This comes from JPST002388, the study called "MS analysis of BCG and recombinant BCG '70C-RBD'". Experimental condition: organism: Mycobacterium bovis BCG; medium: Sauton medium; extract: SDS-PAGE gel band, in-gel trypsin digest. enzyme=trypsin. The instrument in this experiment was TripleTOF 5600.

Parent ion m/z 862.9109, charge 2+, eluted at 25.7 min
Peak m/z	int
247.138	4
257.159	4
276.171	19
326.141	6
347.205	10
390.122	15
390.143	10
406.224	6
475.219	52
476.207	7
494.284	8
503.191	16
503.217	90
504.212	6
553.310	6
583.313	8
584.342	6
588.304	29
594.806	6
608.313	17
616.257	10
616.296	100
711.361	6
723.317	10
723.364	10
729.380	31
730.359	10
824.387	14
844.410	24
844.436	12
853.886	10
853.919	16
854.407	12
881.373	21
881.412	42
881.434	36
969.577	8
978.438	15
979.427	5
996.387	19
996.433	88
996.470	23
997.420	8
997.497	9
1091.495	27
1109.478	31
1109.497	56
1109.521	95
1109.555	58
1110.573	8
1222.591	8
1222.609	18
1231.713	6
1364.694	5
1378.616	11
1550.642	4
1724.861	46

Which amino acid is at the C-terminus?
R, that is, arginine.

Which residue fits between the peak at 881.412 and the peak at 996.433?
Delta = 115.021; match: aspartate (D) (residue mass 115.027).

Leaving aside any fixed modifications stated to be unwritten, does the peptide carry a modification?
Yes, modified as follows: cyclisation to pyroglutamate on the N-terminus.

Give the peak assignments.
276.171 = y2, 347.205 = y3, 475.219 = a4, 503.217 = b4, 588.304 = a5, 608.313 = y5, 616.296 = b5, 711.361 = b6-H2O, 729.380 = b6, 824.387 = y7, 844.410 = b7, 854.407 = precursor-NH3++, 881.412 = y8, 978.438 = y9-H2O, 996.433 = y9, 1091.495 = y10-H2O, 1109.521 = y10, 1222.609 = y11, 1378.616 = b12

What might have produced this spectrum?
[-17.0265]-QYDLILDGTDNFATR
Estimated confidence: 99%

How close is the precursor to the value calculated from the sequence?
+1.1 ppm, based on a calculated m/z of 862.9099.